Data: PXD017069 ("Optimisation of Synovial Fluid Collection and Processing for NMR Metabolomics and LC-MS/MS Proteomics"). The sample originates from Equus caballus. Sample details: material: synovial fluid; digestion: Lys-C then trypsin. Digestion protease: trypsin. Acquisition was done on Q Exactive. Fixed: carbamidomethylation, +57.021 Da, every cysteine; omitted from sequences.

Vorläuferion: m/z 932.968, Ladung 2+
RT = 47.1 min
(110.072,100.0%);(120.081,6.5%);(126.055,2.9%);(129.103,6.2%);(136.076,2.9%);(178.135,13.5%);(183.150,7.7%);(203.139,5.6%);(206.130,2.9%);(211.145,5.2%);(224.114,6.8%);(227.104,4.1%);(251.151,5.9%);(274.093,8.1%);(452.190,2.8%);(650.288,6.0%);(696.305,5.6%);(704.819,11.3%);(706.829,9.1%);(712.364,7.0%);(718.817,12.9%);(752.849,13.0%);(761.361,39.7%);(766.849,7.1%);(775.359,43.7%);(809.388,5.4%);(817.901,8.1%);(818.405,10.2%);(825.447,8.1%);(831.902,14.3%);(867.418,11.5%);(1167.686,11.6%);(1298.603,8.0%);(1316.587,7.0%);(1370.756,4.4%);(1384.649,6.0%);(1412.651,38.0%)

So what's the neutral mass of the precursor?
1863.921 Da, calculated as (m/z − 1.00728) × 2.

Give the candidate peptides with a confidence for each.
{"LPESERLPCSENHLAL": "99%"}

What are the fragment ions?
immonium H 110.072; a2 183.150; y2 203.139; b2 211.145; int PE 227.104; int HL 251.151; b12^2 706.829; b6 712.364; b13-NH3^2 766.849; b13^2 775.359; b7 825.447; b14^2 831.902; b15^2 867.418; b11 1298.603; a12 1384.649; b12 1412.651

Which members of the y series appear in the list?
y2.

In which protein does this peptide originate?
Albumin (ALB, P35747), residues 463 to 478.

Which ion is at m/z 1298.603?
m/z 1298.603 represents b11, namely the first 11 residues (LPESERLPCSE), charge 1+.